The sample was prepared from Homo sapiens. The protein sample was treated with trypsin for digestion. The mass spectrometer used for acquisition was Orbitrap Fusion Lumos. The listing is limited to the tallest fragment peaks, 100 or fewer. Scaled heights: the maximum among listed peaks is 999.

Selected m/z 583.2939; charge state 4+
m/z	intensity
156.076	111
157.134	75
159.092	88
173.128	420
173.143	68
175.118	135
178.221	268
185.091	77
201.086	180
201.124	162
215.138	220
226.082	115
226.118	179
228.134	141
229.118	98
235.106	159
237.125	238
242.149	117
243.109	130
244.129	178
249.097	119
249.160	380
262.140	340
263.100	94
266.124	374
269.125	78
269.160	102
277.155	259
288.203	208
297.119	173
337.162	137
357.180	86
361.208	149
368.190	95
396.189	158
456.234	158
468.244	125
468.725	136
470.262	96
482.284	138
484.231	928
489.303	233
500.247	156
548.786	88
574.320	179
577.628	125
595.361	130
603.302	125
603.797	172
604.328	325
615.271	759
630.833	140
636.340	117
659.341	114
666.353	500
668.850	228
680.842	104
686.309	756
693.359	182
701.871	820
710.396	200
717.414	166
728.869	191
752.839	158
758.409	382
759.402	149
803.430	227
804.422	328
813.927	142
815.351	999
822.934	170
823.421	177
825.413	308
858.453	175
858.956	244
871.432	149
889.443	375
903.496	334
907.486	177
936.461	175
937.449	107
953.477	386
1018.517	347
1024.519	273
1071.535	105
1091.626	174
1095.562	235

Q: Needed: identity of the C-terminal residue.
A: The residue is lysine (K).

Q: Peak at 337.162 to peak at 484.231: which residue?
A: A residue mass of 147.068, that of phenylalanine (F), matches the observed gap of 147.069.

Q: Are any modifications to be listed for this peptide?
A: No, there is none to report.

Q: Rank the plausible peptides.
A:
* HQAFMAELAANKDWLDKVDK, 99%

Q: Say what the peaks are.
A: 159.092 immonium W, 201.086 int. AE, 201.124 int. LD-CO, 229.118 int. LD, 244.129 y2-H2O, 249.097 b2-NH3, 262.140 y2, 266.124 b2, 337.162 b3, 361.208 y3, 456.234 a4, 468.244 y12(3+), 484.231 b4, 489.303 y4, 604.328 y5, 615.271 b5, 630.833 y10(2+), 666.353 y11(2+), 686.309 b6, 693.359 y12-NH3(2+), 701.871 y12(2+), 717.414 y6, 758.409 y13(2+), 813.927 y14-H2O(2+), 815.351 b7, 822.934 y14(2+), 858.453 y15(2+), 858.956 y15(2+) iso1, 903.496 y7, 1018.517 y8, 1024.519 y18-NH3(2+)